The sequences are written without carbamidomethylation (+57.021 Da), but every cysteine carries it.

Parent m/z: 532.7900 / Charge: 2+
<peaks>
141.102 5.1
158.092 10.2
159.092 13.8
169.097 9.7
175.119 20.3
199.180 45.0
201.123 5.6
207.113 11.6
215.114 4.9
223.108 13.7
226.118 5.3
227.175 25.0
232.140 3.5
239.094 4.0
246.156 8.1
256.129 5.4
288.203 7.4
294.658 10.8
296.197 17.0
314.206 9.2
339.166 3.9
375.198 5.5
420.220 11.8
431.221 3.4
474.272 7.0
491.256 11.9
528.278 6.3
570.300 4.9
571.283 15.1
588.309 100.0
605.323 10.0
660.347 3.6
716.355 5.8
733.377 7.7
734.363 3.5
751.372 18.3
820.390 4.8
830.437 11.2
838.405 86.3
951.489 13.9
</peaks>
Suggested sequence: ILSYPASTGR - confident, 99%
Elemental formula: C47H77N13O15
Calculated monoisotopic mass: 1063.5662 Da
Precursor error: -0.7 ppm
From protein: Mitochondrial peroxiredoxin PRX1 (MMYC01_202536, A0A175W8P5)
Protein positions: 149-158
Organism: Madurella mycetomatis
Precursor neutral mass: 1063.565 Da
Order taken from the database: S7-T8
Explained peaks:
<peaks>
141.102 5.1 int. PA-CO
158.092 10.2 y(1)-NH3
159.092 13.8 ?
169.097 9.7 int. PA
175.119 20.3 y(1)
199.180 45.0 a(2)
201.123 5.6 int. LS
207.113 11.6 ?
215.114 4.9 y(2)-NH3
223.108 13.7 ?
226.118 5.3 ?
227.175 25.0 b(2)
232.140 3.5 y(2)
239.094 4.0 ?
246.156 8.1 ?
256.129 5.4 int. PAS
288.203 7.4 ?
294.658 10.8 y(6)^2
296.197 17.0 b(3)-H2O
314.206 9.2 b(3)
339.166 3.9 ?
375.198 5.5 ?
420.220 11.8 y(4)
431.221 3.4 ?
474.272 7.0 ?
491.256 11.9 y(5)
528.278 6.3 ?
570.300 4.9 y(6)-H2O
571.283 15.1 y(6)-NH3
588.309 100.0 y(6)
605.323 10.0 ?
660.347 3.6 ?
716.355 5.8 ?
733.377 7.7 ?
734.363 3.5 ?
751.372 18.3 y(7)
820.390 4.8 y(8)-H2O
830.437 11.2 ?
838.405 86.3 y(8)
951.489 13.9 y(9)
</peaks>

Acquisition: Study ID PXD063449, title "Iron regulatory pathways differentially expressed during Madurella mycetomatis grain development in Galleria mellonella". The sample was prepared from Madurella mycetomatis. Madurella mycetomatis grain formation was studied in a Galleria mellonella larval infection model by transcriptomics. Sample conditions: strain: MM55; material: mycelia; treatment: iron limitation; time: 7 days; medium: iron-deplete yeast nitrogen base with glucose and glutamine, pH 6.5; extract: SDS lysate, FASP tryptic digest. Cleaved with trypsin. For these measurements the instrument was Q Exactive and fragmentation was done by HCD.